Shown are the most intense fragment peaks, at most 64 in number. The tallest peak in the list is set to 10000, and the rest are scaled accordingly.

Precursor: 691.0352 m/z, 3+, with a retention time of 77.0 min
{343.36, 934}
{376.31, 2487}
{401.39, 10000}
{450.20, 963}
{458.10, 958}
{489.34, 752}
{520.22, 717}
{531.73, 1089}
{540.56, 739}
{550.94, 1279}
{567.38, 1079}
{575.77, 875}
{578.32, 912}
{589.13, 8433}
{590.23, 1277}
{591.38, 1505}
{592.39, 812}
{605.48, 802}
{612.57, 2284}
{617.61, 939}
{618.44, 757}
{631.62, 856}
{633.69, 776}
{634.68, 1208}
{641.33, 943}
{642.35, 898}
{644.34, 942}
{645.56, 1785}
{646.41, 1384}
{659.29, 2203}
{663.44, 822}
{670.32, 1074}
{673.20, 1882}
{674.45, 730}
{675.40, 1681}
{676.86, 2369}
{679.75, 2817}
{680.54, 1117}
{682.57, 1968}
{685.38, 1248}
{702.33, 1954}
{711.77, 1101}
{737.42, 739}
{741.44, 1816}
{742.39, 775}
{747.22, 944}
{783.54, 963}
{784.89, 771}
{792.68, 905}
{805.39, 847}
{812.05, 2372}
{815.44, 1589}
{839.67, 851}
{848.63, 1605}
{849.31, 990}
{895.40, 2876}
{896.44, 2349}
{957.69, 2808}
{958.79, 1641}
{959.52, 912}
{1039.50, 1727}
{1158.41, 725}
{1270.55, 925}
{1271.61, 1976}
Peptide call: [+229.1629]-K[+229.1629]VDIFDGGMAETSSR (confidence 99%)
Modifications: a TMT 6/10/11-plex tag on the N-terminus and a TMT 6/10/11-plex tag on K1
Precursor mass error: +0.8 ppm
Backbone bonds with an ion: 7 of 14
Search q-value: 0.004
Protein match: Intermembrane lipid transfer protein VPS13B (VPS13B, Q7Z7G8)
Observed mass: 2070.084 Da
Residues the ladder does not order: K1-D3, F5-D6, G8-M9, T12-R15
Identified fragments:
401.39 b_3^2
450.20 y_4
458.10 b_4^2
589.13 b_6^2
617.61 b_7^2
685.38 precursor-H2O^3
711.77 b_9^2
747.22 b_10^2
783.54 b_3-H2O
895.40 y_9
1270.55 y_12

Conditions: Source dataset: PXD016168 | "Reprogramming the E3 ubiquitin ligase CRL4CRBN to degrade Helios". organism=Homo sapiens. Recorded for this sample: run type: fraction series; strain: Jurkat; material: cells; health: T-cell acute lymphoblastic leukemia cell line; time: 4 hours; tmt channels: vehicle (DMSO) x3, ALV1 1 µM, ALV2 1 µM; fraction: 3. Peptides were produced with trypsin as the protease. The spectra come from Orbitrap Fusion Lumos, and fragmentation was by CID. Low-resolution MS/MS; allow 0.5 m/z on fragment masses.